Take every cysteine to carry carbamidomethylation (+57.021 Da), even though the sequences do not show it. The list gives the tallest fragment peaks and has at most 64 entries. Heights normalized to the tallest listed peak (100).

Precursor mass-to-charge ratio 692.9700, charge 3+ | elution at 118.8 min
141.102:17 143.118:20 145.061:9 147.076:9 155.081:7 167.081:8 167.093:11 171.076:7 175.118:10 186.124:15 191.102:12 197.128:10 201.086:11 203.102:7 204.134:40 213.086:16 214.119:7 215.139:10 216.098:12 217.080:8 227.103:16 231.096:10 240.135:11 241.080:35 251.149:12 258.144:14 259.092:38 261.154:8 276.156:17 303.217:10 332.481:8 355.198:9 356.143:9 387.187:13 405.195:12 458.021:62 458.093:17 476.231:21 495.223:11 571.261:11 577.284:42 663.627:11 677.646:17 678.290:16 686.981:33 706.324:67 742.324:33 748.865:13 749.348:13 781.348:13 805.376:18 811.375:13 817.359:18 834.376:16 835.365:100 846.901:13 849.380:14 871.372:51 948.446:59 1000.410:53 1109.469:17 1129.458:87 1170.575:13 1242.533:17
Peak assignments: internal-AQ[Deamidated] = 201.09; y3^2 = 203.10; internal-ET-H2O = 213.09; internal-PE = 227.10; internal-ET = 231.10; internal-EE-H2O = 241.08; y2-H2O = 258.14; internal-EE = 259.09; y2 = 276.16; b3 = 355.20; internal-PEE = 356.14; y3-H2O = 387.19; y3 = 405.20; y4 = 476.23; y5 = 577.28; prec-H2O^3 = 686.98; y6 = 706.32; b6 = 742.32; y7-H2O = 817.36; y7 = 835.37; b7 = 871.37; y8 = 948.45; b8 = 1000.41; b9 = 1129.46; b10 = 1242.53
Interpretation: KPEEEEEEELEETAQ[Deamidated]EK, probability 0.99
Modified residues: deamidation on Q15
Chemical formula: C85H133N19O41
Protein match: U3 small nucleolar RNA-interacting protein 2 (RRP9, O43818)
Location: 62-78
Neutral mass: 2075.888 Da
Residues whose order the peaks leave open: K1-E3, E16-K17

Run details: The sample was taken from Homo sapiens. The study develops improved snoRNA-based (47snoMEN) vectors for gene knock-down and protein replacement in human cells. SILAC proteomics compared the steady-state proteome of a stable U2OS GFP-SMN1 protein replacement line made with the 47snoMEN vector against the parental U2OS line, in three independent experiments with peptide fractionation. Sample conditions: strain: U2OS; material: whole cell lysate; method: SILAC (light vs heavy arginine), Q Exactive Top10 DDA. Peptides were generated by digestion with trypsin. Fragmentation was done with HCD.